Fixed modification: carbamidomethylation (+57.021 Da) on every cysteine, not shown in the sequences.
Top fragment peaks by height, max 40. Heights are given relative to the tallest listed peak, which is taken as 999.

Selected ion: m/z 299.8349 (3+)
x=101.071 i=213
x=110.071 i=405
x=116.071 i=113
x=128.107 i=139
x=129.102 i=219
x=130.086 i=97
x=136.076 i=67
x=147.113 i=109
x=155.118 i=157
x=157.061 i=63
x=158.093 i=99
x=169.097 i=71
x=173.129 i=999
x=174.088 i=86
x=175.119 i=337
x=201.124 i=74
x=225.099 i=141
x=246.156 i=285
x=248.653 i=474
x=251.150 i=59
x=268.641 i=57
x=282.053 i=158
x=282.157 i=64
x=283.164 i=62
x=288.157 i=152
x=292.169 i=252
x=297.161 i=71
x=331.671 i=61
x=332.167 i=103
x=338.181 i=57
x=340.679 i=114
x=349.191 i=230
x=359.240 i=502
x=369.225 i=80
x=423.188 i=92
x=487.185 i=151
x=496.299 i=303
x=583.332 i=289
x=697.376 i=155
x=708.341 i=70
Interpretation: TVNSHLAR
ID confidence: 99%
Not ruled out: none close
Modifications: none; Error: +0.1 ppm; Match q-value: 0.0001; Source protein: RNase H type-1 domain-containing protein (A0A8R2QTS7); Organism: Bombyx mori; Order not shown by the fragments: T1-V2
Fragment matches:
x=101.071 i=213 id=none
x=110.071 i=405 id=immonium H
x=116.071 i=113 id=none
x=128.107 i=139 id=none
x=129.102 i=219 id=none
x=130.086 i=97 id=none
x=136.076 i=67 id=none
x=147.113 i=109 id=none
x=155.118 i=157 id=none
x=157.061 i=63 id=none
x=158.093 i=99 id=y1-NH3
x=169.097 i=71 id=none
x=173.129 i=999 id=a2
x=174.088 i=86 id=none
x=175.119 i=337 id=y1
x=201.124 i=74 id=b2
x=225.099 i=141 id=internal SH
x=246.156 i=285 id=y2
x=248.653 i=474 id=y4++
x=251.150 i=59 id=internal HL
x=268.641 i=57 id=none
x=282.053 i=158 id=none
x=282.157 i=64 id=none
x=283.164 i=62 id=y5-H2O++
x=288.157 i=152 id=none
x=292.169 i=252 id=y5++
x=297.161 i=71 id=none
x=331.671 i=61 id=none
x=332.167 i=103 id=none
x=338.181 i=57 id=internal SHL
x=340.679 i=114 id=y6-NH3++
x=349.191 i=230 id=y6++
x=359.240 i=502 id=y3
x=369.225 i=80 id=none
x=423.188 i=92 id=none
x=487.185 i=151 id=none
x=496.299 i=303 id=y4
x=583.332 i=289 id=y5
x=697.376 i=155 id=y6
x=708.341 i=70 id=none

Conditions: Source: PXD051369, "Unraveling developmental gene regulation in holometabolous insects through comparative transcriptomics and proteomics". In terms of species, the sample is from Bombyx mori. The sample: material: whole animal; time: egg, freshly laid (white); stage: egg. Digestion protease: trypsin. Peptides were fragmented with HCD and the spectra were recorded on Orbitrap Exploris 480.